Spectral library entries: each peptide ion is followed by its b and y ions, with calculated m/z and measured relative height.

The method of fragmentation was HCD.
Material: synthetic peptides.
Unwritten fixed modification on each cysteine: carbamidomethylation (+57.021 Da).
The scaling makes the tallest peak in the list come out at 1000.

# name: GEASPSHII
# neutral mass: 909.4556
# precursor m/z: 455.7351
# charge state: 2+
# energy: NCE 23
ProductMz | I(rel) | assignment
----- | ----- | -----
132.102 | 50 | y1
187.071 | 1000 | b2
245.186 | 20 | y2
258.108 | 310 | b3
283.668 | 230 | y5^2
327.184 | 60 | y6^2
345.140 | 260 | b4
362.703 | 70 | y7^2
382.245 | 60 | y3
390.188 | 20 | b8^2
427.224 | 10 | y8^2
469.277 | 50 | y4
566.330 | 990 | y5
653.362 | 590 | y6
666.284 | 20 | b7
724.399 | 930 | y7
779.368 | 40 | b8

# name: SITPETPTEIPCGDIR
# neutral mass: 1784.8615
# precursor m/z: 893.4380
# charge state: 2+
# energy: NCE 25
ProductMz | I(rel) | assignment
----- | ----- | -----
175.119 | 10 | y1
201.123 | 100 | b2
288.203 | 90 | y2
302.171 | 100 | b3
528.266 | 30 | b5
579.285 | 40 | y10^2
629.314 | 90 | b6
629.808 | 60 | y11^2
717.335 | 420 | y6
742.856 | 1000 | y13^2
793.380 | 370 | y14^2
830.419 | 80 | y7
956.457 | 20 | b9
959.461 | 20 | y8
1060.509 | 20 | y9
1069.541 | 60 | b10
1157.562 | 420 | y10
1258.610 | 80 | y11
1387.652 | 20 | y12
1484.705 | 130 | y13
1585.753 | 10 | y14

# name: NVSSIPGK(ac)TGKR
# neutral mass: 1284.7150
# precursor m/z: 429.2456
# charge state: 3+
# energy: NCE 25
ProductMz | I(rel) | assignment
----- | ----- | -----
175.119 | 20 | y1
214.119 | 150 | b2
301.151 | 20 | b3
344.709 | 10 | y6^2
360.235 | 10 | y3
393.235 | 1000 | y7^2
449.777 | 110 | y8^2
461.283 | 30 | y4
493.293 | 90 | y9^2
536.809 | 720 | y10^2
586.343 | 40 | y11^2
688.410 | 40 | y6
785.463 | 540 | y7

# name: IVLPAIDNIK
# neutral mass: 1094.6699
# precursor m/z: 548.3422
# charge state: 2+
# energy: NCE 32
ProductMz | I(rel) | assignment
----- | ----- | -----
147.113 | 20 | y1
213.160 | 970 | b2
326.244 | 70 | b3
374.240 | 70 | y3
385.724 | 700 | y7^2
442.266 | 130 | y8^2
489.267 | 80 | y4
602.351 | 110 | y5
673.388 | 160 | y6
770.441 | 1000 | y7
883.525 | 290 | y8
982.593 | 40 | y9

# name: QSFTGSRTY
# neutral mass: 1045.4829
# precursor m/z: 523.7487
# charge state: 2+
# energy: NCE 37
ProductMz | I(rel) | assignment
----- | ----- | -----
182.081 | 160 | y1
216.098 | 100 | b2
283.129 | 80 | y2
363.166 | 30 | b3
382.688 | 30 | b7^2
433.212 | 120 | b8^2
439.230 | 60 | y3
526.262 | 160 | y4
583.283 | 1000 | y5
684.331 | 940 | y6
831.400 | 670 | y7
918.432 | 300 | y8

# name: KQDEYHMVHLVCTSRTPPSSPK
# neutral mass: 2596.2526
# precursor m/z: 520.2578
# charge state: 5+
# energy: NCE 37
ProductMz | I(rel) | assignment
----- | ----- | -----
147.113 | 490 | y1
244.166 | 1000 | y2
258.145 | 76 | y5^2
331.198 | 151 | y3
401.180 | 208 | b6^2
466.700 | 132 | b7^2
515.282 | 170 | y5
522.940 | 57 | y14^3
529.285 | 113 | y10^2
584.764 | 415 | b9^2
609.301 | 585 | y11^2
612.335 | 151 | y6
641.306 | 132 | b10^2
645.329 | 57 | y17^3
658.835 | 208 | y12^2
664.294 | 132 | b5
713.383 | 57 | y7
715.377 | 170 | y13^2
783.906 | 57 | y14^2
932.393 | 57 | b7
1031.462 | 245 | b8
1057.564 | 57 | y10

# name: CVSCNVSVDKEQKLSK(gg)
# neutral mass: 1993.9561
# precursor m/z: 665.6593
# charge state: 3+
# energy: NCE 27
ProductMz | I(rel) | assignment
----- | ----- | -----
260.106 | 160 | b2
261.156 | 50 | y1
347.138 | 30 | b3
348.188 | 40 | y2
461.272 | 20 | y3
487.785 | 30 | y7^2
638.349 | 70 | y10^2
687.883 | 40 | y11^2
717.425 | 20 | y5
744.904 | 60 | y12^2
824.920 | 100 | y13^2
846.468 | 30 | y6
868.436 | 1000 | y14^2
917.970 | 80 | y15^2
1089.590 | 30 | y8

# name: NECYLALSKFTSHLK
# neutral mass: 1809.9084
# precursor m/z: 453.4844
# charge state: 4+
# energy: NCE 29
ProductMz | I(rel) | assignment
----- | ----- | -----
147.113 | 300 | y1
244.093 | 160 | b2
260.197 | 160 | y2
354.210 | 30 | y9^3
366.706 | 40 | y6^2
377.889 | 50 | y10^3
397.256 | 30 | y3
404.123 | 310 | b3
430.753 | 100 | y7^2
469.938 | 30 | y12^3
474.269 | 480 | y8^2
484.288 | 100 | y4
530.811 | 470 | y9^2
566.330 | 1000 | y10^2
567.187 | 120 | b4
585.336 | 220 | y5
622.872 | 560 | y11^2
704.403 | 150 | y12^2
732.404 | 550 | y6
860.499 | 100 | y7
947.531 | 200 | y8
1060.615 | 30 | y9

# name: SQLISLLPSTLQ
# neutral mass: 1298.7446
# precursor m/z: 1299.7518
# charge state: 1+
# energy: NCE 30
ProductMz | I(rel) | assignment
----- | ----- | -----
147.076 | 120 | y1
216.098 | 200 | b2
260.160 | 70 | y2
329.182 | 390 | b3
361.208 | 50 | y3
442.266 | 220 | b4
529.298 | 190 | b5
545.293 | 1000 | y5
642.382 | 270 | b6
658.377 | 280 | y6
755.466 | 120 | b7

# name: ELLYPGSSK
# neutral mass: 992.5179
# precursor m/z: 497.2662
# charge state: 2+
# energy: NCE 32
ProductMz | I(rel) | assignment
----- | ----- | -----
147.113 | 20 | y1
234.145 | 40 | y2
238.129 | 40 | y5^2
243.134 | 170 | b2
319.661 | 20 | y6^2
321.177 | 40 | y3
356.218 | 30 | b3
378.198 | 70 | y4
475.251 | 1000 | y5
638.314 | 250 | y6
751.398 | 150 | y7

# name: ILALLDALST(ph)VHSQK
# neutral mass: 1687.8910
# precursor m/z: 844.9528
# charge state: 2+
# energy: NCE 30
ProductMz | I(rel) | assignment
----- | ----- | -----
147.113 | 150 | y1
227.175 | 370 | b2
275.171 | 60 | y2
298.213 | 1000 | b3
362.203 | 220 | y3
411.297 | 470 | b4
499.262 | 440 | y4
524.381 | 110 | b5
598.331 | 180 | y5
639.408 | 70 | b6
639.808 | 80 | y11^2
710.445 | 260 | b7
731.869 | 210 | y13^2
779.345 | 80 | y6
788.411 | 120 | y14^2
823.529 | 100 | b8
866.377 | 290 | y7
979.461 | 220 | y8
1050.498 | 290 | y9
1165.525 | 740 | y10
1278.609 | 440 | y11
1391.693 | 120 | y12
1462.730 | 110 | y13